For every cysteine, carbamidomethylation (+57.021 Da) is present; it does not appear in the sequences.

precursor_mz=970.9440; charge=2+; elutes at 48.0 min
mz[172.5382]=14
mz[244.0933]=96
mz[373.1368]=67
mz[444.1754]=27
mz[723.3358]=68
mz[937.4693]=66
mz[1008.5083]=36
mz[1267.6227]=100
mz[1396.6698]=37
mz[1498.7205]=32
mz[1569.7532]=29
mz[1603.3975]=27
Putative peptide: NEEATEGTTATLSCELSK
Probability: 90%
Modifications: only the fixed ones; Precursor mass error: +2.8 ppm; Matched intensity: 83%; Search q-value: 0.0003; From protein: Obscurin (Obscn, A2AAJ9); Protein positions: 3890-3907
Matched peaks:
- y(6), 723.3358
- y(8), 937.4693
- y(9), 1008.5083
- y(12), 1267.6227
- y(13), 1396.6698
- b(2), 244.0933
- b(3), 373.1368
- b(4), 444.1754

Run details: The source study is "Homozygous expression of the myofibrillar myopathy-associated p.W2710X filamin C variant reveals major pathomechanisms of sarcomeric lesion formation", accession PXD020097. The biological material was derived from Mus musculus. Experimental condition: material: soleus muscle fiber sarcoplasm, laser-microdissected; extract: tryptic digest. Cleavage enzyme: trypsin. The data come from Q Exactive.